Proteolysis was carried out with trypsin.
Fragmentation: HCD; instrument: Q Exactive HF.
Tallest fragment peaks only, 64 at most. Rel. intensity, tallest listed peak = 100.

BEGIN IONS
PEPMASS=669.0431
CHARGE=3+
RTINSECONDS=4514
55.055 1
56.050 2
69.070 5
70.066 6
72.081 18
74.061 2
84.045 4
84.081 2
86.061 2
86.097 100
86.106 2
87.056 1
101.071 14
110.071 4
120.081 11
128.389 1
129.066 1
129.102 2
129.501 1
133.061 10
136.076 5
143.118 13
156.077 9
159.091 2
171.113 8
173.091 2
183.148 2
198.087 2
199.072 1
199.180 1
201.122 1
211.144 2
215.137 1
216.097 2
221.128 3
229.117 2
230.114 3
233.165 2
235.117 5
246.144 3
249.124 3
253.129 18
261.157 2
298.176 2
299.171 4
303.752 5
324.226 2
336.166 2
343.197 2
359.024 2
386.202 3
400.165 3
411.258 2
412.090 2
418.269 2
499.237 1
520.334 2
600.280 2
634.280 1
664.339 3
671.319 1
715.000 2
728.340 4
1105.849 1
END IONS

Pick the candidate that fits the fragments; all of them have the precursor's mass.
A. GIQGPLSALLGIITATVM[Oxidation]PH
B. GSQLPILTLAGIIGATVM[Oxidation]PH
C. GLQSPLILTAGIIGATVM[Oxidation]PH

Candidate C.

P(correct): 0.99
Explained peaks: 156.08 y_1, 253.13 y_2, 400.17 y_3, 499.24 y_4, 600.28 y_5, 671.32 y_6, 336.17 y_6^2, 728.34 y_7, 171.11 b_2, 299.17 b_3, 386.20 b_4, 235.12 y_2-18, 664.34 y_7-64, 143.12 a_2, 129.07 int. AG, 173.09 int. TA, 183.15 int. PL-28, 198.09 int. QS-18, 201.12 int. TV, 211.14 int. PL, 215.14 int. LT, 216.10 int. QS, 230.11 int. TAG, 298.18 int. SPL, 324.23 int. PLI, 343.20 int. LTAG, 411.26 int. SPLI, 70.07 Imm-P, 72.08 Imm-V, 74.06 Imm-T, 84.05 Imm-Q-17, 86.10 Imm-L/I, 101.07 Imm-Q, 110.07 Imm-H